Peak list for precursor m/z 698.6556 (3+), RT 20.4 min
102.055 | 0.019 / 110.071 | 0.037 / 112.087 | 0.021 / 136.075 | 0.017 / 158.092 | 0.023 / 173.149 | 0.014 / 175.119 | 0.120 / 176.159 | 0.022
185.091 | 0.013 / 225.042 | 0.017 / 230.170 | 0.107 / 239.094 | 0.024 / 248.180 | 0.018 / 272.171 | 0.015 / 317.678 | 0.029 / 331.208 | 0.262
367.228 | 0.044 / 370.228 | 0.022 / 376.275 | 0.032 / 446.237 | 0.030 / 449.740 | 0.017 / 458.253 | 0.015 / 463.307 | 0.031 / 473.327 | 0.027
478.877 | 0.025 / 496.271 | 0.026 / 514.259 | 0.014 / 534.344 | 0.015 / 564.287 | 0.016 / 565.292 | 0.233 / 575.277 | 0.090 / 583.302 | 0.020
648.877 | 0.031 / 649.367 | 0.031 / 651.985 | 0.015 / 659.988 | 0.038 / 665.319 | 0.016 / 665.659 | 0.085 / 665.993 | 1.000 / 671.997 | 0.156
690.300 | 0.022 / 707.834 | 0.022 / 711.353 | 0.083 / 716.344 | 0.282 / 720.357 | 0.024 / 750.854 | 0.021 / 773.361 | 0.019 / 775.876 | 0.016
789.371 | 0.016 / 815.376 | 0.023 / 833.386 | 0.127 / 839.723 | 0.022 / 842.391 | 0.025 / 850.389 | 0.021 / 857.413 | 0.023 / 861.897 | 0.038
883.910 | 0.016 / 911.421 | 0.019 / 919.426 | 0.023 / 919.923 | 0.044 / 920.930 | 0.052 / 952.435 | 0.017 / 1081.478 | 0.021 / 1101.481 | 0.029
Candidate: [TMT6plex]-HES[Phospho]PPREYVDEDGVR 0.99
Elemental formula: C83[13C]4H134N24[15N]O33P
Theoretical neutral mass: 2092.9418 Da
Precursor mass error: +1.5 ppm
Matched intensity: 72%
Bond coverage: 11 of 14
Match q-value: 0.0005
Protein match: Histone deacetylase complex subunit SAP130a (sap130a, F1REK0)
Residues: 897-911
Order not fixed by the main ion series: P4-R6, G13-V14
Peak identities: y1 175.119, y3 331.208, y4 446.237, y5 575.277, y6 690.300, y7 789.371, y8 952.435, y9 1081.478, y12 2+ 716.344, b1 367.228, b2 496.271, y1-NH3 158.092, y12-NH3 2+ 707.834, y13-H3PO4 2+ 750.854, y14-H3PO4 2+ 815.376, b3-H3PO4 565.292, b6-H3PO4 2+ 458.253, b10-H3PO4 2+ 711.353, b11-H3PO4 2+ 775.876, b12-H3PO4 2+ 833.386, b13-H3PO4 2+ 861.897, precursor-H3PO4 3+ 665.993, Imm-E 102.055, Imm-H 110.071, Imm-R-NH3 112.087, Imm-Y 136.075, intact tag 230.170

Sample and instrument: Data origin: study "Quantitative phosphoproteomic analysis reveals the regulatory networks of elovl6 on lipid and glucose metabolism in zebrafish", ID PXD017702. Organism: Danio rerio. Experimental condition: material: liver; extract: IMAC phosphopeptide enrichment; tmt mix: wild type and elovl6 knockout livers. The proteins underwent trypsin digestion. Instrument: Q Exactive Plus (fragmentation by HCD).